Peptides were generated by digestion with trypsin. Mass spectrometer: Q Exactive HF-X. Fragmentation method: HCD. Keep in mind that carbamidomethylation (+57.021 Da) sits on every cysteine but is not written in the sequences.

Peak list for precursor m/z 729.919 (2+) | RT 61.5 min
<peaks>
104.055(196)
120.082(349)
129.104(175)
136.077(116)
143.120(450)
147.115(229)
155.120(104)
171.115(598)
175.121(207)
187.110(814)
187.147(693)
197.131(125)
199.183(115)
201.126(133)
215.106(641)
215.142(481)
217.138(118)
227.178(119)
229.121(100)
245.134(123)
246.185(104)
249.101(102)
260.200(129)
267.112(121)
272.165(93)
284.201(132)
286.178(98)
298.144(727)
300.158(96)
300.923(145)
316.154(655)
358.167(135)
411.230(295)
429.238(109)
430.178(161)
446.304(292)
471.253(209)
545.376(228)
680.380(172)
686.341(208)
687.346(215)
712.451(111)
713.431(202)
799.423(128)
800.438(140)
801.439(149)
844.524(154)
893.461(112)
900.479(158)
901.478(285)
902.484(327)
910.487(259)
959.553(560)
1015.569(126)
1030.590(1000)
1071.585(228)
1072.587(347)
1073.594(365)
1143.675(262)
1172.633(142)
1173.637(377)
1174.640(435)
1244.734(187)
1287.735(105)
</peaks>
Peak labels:
147.115  y1 +K
246.185  y2 +V
446.304  y4 +SL
545.376  y5 +V
844.524  y8 +DAI
959.553  y9 +D
1030.590  y10 +A
1143.675  y11 +L
1244.734  y12 +T
215.106  b2 +DV
316.154  b3 +T
429.238  b4 +L
129.104  y1-H2O
298.144  b3-H2O
411.230  b4-H2O
187.110  a2
284.201  internal AIV
286.178  internal TLA
300.158  internal LAD
Suggested sequence: DVTLADDAIVSLVK (99%)
Mods: none; Explained intensity: 41%; Bond coverage: 9 of 13; Order not shown by the fragments: D1-V2, D7-I9, S11-L12